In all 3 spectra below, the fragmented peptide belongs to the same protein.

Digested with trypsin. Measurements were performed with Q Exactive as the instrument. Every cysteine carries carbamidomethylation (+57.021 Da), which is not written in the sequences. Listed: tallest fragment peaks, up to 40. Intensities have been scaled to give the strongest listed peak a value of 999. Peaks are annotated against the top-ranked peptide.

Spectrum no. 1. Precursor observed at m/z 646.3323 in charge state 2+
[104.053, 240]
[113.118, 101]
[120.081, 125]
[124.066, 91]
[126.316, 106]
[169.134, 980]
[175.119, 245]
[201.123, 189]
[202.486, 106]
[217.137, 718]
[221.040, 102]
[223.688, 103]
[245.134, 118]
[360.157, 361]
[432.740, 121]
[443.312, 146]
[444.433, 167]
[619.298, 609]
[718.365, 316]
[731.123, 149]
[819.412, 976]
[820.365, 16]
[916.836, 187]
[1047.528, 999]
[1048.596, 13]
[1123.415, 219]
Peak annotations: 175.119 y1, 619.298 y5, 718.365 y6, 819.412 y7, 1047.528 y9, 245.134 b2, 360.157 b3, 217.137 a2, 201.123 internal TV, 104.053 imm(M)
Suggested sequence: IMDITVGMQQR
Posterior probability: 0.99

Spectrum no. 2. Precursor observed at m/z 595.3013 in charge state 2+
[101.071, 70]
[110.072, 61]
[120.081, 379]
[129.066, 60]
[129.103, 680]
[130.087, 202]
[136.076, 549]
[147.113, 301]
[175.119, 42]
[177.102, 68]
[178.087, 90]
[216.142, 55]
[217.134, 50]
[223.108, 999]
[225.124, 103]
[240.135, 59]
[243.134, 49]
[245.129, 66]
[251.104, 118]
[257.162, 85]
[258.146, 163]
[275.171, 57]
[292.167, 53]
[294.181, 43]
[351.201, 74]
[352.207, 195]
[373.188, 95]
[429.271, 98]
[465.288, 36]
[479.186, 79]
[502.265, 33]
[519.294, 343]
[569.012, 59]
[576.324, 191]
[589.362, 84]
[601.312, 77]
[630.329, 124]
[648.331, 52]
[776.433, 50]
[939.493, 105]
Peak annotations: 147.113 y1, 275.171 y2, 519.294 y4, 648.331 y5, 776.433 y6, 939.493 y7, 251.104 b2, 129.103 y1-H2O, 130.087 y1-NH3, 257.162 y2-H2O, 258.146 y2-NH3, 502.265 y4-NH3, 630.329 y5-H2O, 223.108 a2, 217.134 internal PF-CO, 245.129 internal PF, 292.167 internal YK, 373.188 internal PFQ, 101.071 imm(Q), 120.081 imm(F), 136.076 imm(Y)
Suggested sequence: SYYKEPFQK
Posterior probability: 0.99

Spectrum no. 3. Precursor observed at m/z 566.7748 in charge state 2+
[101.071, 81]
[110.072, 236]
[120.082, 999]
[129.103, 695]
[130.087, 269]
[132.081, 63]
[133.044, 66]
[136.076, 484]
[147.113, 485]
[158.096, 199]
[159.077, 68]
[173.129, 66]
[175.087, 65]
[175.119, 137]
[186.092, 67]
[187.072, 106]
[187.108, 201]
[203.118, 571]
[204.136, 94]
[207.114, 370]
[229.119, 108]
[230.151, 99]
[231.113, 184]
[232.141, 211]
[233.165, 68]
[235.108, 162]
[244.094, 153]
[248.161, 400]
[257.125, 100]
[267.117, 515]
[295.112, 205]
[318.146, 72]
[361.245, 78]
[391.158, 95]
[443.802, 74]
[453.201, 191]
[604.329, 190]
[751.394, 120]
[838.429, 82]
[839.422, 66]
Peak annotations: 147.113 y1, 248.161 y2, 361.245 y3, 604.329 y6, 751.394 y7, 838.429 y8, 295.112 b2, 129.103 y1-H2O, 130.087 y1-NH3, 230.151 y2-H2O, 231.113 b2-CH4SO, 318.146 b3-CH4SO, 267.117 a2, 207.114 internal FS-CO, 229.119 internal DI, 235.108 internal FS, 244.094 internal AGD, 391.158 internal FAGD, 120.082 imm(F)
Suggested sequence: M(ox)FSFAGDITK
Posterior probability: 0.99

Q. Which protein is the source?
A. ABC transporter domain-containing protein (HMPREF9195_00119, A0AA87NUA9, Treponema medium).

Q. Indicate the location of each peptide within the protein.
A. IMDITVGMQQR (130-140), SYYKEPFQK (352-360), MFSFAGDITK (369-378).

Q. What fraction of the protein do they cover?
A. covered=30; length=501 residues; coverage=6%